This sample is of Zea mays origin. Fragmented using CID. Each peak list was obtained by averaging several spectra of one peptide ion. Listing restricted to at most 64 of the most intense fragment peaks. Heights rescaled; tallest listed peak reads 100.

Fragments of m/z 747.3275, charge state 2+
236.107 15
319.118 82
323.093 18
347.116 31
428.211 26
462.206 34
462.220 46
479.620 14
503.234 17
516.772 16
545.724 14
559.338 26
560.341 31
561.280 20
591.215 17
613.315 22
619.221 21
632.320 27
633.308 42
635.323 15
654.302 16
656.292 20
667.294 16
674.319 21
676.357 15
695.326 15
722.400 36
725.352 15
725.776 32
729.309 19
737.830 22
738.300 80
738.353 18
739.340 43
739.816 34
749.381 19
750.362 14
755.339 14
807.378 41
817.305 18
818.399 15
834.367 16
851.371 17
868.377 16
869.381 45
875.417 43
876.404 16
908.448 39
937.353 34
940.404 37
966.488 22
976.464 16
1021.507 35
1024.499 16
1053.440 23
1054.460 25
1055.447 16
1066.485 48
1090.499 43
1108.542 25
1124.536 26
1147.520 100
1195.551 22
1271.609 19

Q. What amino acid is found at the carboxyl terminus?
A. K (lysine).

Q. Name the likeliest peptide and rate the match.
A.
- C(cam)WGGGTGWAVEDAK: 99%

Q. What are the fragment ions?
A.
a2: 319.118
b2: 347.116
y4: 462.220
y5: 561.280
b6: 619.221
y6: 632.320
y13++: 667.294
prec-H2O++: 738.300
y7: 818.399
y8: 875.417
y9: 976.464
y11: 1090.499
y12: 1147.520